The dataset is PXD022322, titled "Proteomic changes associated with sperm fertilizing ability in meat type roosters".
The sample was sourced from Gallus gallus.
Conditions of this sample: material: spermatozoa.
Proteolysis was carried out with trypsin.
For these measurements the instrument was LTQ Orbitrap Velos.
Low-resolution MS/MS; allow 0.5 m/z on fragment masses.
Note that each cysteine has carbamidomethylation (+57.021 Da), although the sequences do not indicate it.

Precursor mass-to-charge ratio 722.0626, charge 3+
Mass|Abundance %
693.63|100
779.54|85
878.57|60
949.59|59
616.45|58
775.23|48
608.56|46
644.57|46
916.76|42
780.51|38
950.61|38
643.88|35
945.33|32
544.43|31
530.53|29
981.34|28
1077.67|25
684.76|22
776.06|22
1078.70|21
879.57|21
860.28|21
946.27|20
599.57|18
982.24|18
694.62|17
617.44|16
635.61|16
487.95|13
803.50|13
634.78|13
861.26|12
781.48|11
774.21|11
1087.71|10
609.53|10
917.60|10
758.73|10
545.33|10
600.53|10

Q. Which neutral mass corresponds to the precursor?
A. (m/z − 1.00728) × 3 = 2163.166 Da.

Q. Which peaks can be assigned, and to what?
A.
616.45 → y6+
779.54 → y7+ +Y
878.57 → y8+ +V
949.59 → y9+ +A
1077.67 → y10+ +Q
945.33 → y18++
487.95 → b9++
1087.71 → b10+ +L
544.43 → b10++
608.56 → b11++ +Q
643.88 → b12++ +A
693.63 → b13++ +V
775.23 → b14++ +Y
803.50 → b15++ +G
860.28 → b16++ +L
981.34 → b18++ +IE
599.57 → b11-H2O++
916.76 → b17++ or y17++
617.44 → y6+ 13C
780.51 → y7+ 13C
879.57 → y8+ 13C
950.61 → y9+ 13C
1078.70 → y10+ 13C

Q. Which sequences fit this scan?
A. FKGKSPEEALQAVYGLIEGK (confidence 99%)

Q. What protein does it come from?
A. Tubulin polymerization promoting protein family member 2 (TPPP2, A0A8V0YA00), residues 81 to 100.

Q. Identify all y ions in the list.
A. y6, y7, y8, y9, y10 and y18.